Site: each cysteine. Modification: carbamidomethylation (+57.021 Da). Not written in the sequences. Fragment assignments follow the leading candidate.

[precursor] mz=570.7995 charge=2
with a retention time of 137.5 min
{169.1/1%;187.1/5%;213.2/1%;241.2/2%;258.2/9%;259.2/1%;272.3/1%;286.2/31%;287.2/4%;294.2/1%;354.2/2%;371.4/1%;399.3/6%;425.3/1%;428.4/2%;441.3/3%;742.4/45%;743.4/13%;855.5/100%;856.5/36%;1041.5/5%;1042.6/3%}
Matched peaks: 294.2 (y2 +FK) | 441.3 (y3 +F) | 742.4 (y5 +WD) | 855.5 (y6 +I) | 1041.5 (y7 +W) | 286.2 (b2 +VW) | 399.3 (b3 +I) | 258.2 (a2) | 743.4 (y5+i) | 856.5 (y6+i) | 1042.6 (y7+i)
Interpretation: VWIWDFFK
Chance of being right: 99%
Modified residues: none
Theoretical neutral mass: 1139.5804 Da
Mass error: +3.5 ppm
Matched intensity: 92%
Residues the ladder does not order: W4-D5, F7-K8

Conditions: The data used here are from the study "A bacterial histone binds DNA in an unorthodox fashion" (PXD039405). Experimental condition: organism: Bdellovibrio bacteriovorus; material: cells; extract: sucrose gradient top fraction (soluble cytosolic proteins); method: LTQ Orbitrap Velos, CID, 120 min stepped gradient. Proteolytic enzyme: trypsin. The technique used to fragment the peptides was CID. MS2 resolution: low (0.5 m/z tolerance).